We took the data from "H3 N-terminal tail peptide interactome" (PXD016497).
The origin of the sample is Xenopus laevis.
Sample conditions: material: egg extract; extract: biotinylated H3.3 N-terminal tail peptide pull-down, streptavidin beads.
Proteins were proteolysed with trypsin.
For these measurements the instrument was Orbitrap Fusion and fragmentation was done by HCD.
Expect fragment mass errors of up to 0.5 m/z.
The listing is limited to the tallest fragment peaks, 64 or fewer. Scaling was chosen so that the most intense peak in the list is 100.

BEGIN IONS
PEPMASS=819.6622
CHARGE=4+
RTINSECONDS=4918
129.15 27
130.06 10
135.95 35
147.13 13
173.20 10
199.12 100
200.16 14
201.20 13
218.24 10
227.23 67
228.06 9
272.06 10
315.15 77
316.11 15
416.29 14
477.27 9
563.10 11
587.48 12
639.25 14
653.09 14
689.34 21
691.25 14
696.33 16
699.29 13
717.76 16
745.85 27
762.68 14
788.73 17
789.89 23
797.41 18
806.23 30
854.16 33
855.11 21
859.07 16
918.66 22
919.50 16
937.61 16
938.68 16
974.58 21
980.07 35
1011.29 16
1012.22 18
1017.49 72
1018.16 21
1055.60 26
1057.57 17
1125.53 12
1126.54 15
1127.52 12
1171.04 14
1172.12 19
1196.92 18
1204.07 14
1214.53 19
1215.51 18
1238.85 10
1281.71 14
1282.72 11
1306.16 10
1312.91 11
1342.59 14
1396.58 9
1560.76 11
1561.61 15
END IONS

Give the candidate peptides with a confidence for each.
LLLNNDNLLREGAAHAFAQYNMDQFTPAK, probability 99%

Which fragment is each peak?
147.13: y1
218.24: y2
315.15: y3
416.29: y4
691.25: y6
806.23: y7
1214.53: y10
1342.59: y11
1560.76: y13
1017.49: y27^3+
227.23: b2
797.41: b7
129.15: y1-H2O
1396.58: y12-NH3
199.12: a2
135.95: imm. Y
1215.51: y10 isotope

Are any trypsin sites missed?
Count: 1. Location: after R10.